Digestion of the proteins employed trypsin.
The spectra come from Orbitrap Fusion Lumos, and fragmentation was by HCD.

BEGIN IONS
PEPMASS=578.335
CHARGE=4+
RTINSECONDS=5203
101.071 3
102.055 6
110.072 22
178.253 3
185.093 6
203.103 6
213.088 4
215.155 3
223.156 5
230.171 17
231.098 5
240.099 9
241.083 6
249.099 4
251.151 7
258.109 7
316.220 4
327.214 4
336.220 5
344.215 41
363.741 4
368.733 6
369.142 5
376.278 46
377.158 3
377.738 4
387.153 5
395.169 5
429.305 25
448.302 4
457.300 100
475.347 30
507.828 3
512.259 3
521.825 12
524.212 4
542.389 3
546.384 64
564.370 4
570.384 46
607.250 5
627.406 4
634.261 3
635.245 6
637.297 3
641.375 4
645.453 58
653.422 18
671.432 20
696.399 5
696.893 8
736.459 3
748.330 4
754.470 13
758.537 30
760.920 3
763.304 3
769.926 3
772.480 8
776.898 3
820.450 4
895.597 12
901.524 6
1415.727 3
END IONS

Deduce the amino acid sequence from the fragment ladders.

The 4+ precursor ion, m/z 578.335, has neutral mass 2309.311 Da.

y series (read from the C-terminus; start 19.018, water plus a proton):
y1 376.278: +357.260 = K(+229.16)
y2 475.347: +99.069 = V
y3 546.384: +71.037 = A
y4 645.453: +99.069 = V
y5 758.537: +113.084 = L/I
y6 895.597: +137.060 = H
The gap from the last y ion to the whole peptide (MH+) is 1414.72, which corresponds to a gap that this step does not resolve

Here is the b series, read from the N-terminus and starting from a proton (1.007):
b1 344.215: +343.208 = N with the terminal +229.16
b2 457.300: +113.085 = L/I
b3 570.384: +113.084 = L/I
b4 671.432: +101.048 = T
b5 772.480: +101.048 = T
b6 901.524: +129.044 = E
b(n) 1415.727: +514.203 = a gap that this step does not resolve

The steps fix [+229.1629]-NLLTTE[514.203 Da]HLVAVK[+229.1629], where a mass stands for residues that they leave open. L = Leu or Ile.

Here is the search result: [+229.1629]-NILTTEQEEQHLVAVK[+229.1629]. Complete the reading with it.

QEEQ accounts for the 514.203 gap (calc. 514.202).
The whole peptide comes to 2309.300 Da, against 2309.311 measured.

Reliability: 99%
Interpreted peaks: 376.278 -> y1, 475.347 -> y2, 546.384 -> y3, 645.453 -> y4, 758.537 -> y5, 895.597 -> y6, 448.302 -> y6^2, 641.375 -> y9^2, 769.926 -> y11^2, 820.450 -> y12^2, 344.215 -> b1, 457.300 -> b2, 570.384 -> b3, 671.432 -> b4, 772.480 -> b5, 901.524 -> b6, 1415.727 -> b10, 776.898 -> b11^2, 696.399 -> y10-H2O^2, 696.893 -> y10-NH3^2, 760.920 -> y11-H2O^2, 653.422 -> b4-H2O, 754.470 -> b5-H2O, 316.220 -> a1, 429.305 -> a2, 542.389 -> a3, 185.093 -> internal-TT-H2O, 203.103 -> internal-TT, 213.088 -> internal-TE-H2O, 223.156 -> internal-HL-CO, 231.098 -> internal-TE, 240.099 -> internal-EQ-H2O, 251.151 -> internal-HL, 258.109 -> internal-EQ, 369.142 -> internal-EQE-H2O, 377.158 -> internal-EQH-H2O, 387.153 -> internal-EQE, 395.169 -> internal-EQH, 524.212 -> internal-EEQH, 101.071 -> imm(Q), 102.055 -> imm(E), 110.072 -> imm(H), 230.171 -> whole tag